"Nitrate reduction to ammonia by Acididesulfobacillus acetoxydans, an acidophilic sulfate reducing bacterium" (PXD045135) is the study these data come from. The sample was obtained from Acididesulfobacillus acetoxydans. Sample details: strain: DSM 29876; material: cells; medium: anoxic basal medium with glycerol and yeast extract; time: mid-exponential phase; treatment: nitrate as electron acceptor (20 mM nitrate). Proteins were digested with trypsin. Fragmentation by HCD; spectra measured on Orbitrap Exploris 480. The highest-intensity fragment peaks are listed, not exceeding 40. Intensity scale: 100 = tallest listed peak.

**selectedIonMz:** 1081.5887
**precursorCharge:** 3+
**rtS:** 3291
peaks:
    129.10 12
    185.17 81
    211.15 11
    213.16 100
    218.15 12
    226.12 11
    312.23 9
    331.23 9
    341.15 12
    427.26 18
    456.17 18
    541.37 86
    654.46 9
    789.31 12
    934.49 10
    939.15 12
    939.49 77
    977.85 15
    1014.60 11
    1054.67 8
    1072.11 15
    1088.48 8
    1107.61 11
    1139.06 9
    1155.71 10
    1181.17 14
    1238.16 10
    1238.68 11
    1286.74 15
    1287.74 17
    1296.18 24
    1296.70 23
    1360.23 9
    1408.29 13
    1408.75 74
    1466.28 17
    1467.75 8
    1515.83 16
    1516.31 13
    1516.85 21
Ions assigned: none made
Likeliest peptide: not identified
Observed mass: 3241.744 Da